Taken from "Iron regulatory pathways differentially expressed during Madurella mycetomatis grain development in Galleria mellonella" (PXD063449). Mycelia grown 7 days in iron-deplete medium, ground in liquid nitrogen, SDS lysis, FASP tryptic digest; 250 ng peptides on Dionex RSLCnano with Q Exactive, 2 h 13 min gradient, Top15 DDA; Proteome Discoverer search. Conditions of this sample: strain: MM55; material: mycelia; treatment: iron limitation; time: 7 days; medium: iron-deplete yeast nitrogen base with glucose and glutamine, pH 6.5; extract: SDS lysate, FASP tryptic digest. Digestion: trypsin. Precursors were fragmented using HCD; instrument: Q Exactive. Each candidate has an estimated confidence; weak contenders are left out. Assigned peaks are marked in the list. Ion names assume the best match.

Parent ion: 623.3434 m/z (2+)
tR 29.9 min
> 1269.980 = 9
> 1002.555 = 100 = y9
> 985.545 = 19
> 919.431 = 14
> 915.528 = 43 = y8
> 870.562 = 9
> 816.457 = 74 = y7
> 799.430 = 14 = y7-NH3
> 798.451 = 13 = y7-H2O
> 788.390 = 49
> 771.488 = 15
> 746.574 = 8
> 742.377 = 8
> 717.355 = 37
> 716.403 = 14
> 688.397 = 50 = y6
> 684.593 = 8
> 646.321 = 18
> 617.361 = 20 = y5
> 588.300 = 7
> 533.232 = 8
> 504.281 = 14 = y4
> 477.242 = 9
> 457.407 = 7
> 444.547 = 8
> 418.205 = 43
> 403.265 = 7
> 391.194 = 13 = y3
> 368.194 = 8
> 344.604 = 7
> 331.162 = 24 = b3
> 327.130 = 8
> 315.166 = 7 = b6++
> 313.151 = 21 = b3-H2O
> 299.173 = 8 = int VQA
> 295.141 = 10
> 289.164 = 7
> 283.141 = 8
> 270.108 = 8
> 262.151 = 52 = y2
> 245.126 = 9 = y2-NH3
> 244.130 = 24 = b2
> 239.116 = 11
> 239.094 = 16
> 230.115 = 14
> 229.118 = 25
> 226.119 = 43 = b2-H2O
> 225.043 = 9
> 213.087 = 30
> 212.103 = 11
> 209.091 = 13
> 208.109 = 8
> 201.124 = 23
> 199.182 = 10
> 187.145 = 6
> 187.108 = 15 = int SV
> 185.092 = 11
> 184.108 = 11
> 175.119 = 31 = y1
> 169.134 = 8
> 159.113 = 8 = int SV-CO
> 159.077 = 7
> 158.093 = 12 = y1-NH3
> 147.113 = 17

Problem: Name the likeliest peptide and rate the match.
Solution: {"DKSVQALIESR": "99%"}

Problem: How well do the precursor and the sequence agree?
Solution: Error -0.2 ppm vs. calculated m/z 623.3435.

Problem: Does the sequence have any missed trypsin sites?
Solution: missed=1; after K2.

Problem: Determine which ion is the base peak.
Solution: m/z 1002.555 is labelled y9, which refers to the last 9 residues (SVQALIESR), charge 1+.